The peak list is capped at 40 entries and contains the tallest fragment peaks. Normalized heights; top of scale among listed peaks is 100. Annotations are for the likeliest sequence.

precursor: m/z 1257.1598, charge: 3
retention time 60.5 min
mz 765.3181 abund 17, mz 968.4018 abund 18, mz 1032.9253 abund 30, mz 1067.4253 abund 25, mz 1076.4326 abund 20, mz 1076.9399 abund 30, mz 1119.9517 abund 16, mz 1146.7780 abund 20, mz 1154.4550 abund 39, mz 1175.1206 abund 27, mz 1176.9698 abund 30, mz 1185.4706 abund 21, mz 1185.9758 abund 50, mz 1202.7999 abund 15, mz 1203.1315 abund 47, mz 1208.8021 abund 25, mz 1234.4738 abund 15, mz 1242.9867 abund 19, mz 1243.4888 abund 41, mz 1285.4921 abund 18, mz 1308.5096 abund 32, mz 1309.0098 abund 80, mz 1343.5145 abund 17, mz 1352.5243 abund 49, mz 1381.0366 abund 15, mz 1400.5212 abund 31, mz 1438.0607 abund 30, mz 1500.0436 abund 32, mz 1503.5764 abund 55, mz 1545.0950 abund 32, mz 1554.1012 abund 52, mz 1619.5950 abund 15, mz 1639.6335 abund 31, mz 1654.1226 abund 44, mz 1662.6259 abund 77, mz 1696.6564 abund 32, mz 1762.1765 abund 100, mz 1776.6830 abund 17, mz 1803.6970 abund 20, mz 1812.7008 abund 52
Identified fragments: y7+ = 765.3181 | y10+ = 1067.4253 | y11+ = 1154.4550 | y12+ = 1285.4921 | y13+ = 1400.5212 | b18++ = 968.4018 | b19++ = 1032.9253 | b20++ = 1076.4326 | b21++ = 1119.9517 | b22++ = 1185.4706 | b23++ = 1242.9867 | b24++ = 1308.5096 | b29-NH3++ = 1545.0950 | b34-NH3++ = 1803.6970 | b20++ M+1 = 1076.9399 | b22++ M+1 = 1185.9758 | b23++ M+1 = 1243.4888 | b24++ M+1 = 1309.0098
Proposed peptide: AFDLPLDGHAAESHDDDEESSMDMSGNMTGNNMTQ (high, 90%)
PTMs: none | Molecular formula: C149H225N43O64S4 | Monoisotopic mass: 3768.4556 Da | From protein: Uncharacterized protein (NVIE_014250, A0A060HK41) | Residues: 267-301 | Neutral mass: 3768.458 Da

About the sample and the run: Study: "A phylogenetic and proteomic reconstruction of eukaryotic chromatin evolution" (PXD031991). Recorded for this sample: organism: Acanthamoeba castellanii; extract: acid-extracted histones. Digestion protease: trypsin. Recorded with CID fragmentation (instrument: Orbitrap Fusion Lumos).